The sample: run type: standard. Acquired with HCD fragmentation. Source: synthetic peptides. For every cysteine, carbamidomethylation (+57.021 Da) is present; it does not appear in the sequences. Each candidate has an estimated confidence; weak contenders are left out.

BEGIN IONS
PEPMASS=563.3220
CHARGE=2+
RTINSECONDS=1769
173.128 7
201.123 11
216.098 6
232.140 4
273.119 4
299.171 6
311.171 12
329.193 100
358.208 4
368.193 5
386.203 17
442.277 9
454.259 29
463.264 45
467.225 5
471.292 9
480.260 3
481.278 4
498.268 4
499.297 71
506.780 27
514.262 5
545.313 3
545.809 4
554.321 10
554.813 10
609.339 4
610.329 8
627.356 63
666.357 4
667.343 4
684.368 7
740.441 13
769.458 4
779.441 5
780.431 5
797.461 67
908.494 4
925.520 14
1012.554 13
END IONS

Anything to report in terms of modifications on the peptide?
No, none to report.

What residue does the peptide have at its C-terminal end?
Arginine, R.

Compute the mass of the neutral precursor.
1124.629 Da = 2 × (m/z − 1.00728).

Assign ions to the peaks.
a2 173.128, b2 201.123, int(SQ) 216.098, y2 232.140, int(SQG) 273.119, int(QGL) 299.171, b3-H2O 311.171, y3 329.193, a4 358.208, b4-H2O 368.193, b4 386.203, y4 442.277, y9++ 463.264, b5-H2O 481.278, y10-NH3++ 498.268, y10++ 506.780, prec-H2O++ 554.321, prec-NH3++ 554.813, b6-H2O 609.339, b7-H2O 666.357, b7-NH3 667.343, b7 684.368, y7 740.441, b8-H2O 779.441, b8-NH3 780.431, y9-NH3 908.494, y9 925.520, y10 1012.554

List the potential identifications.
1. ISQGLQGLPGR: 99%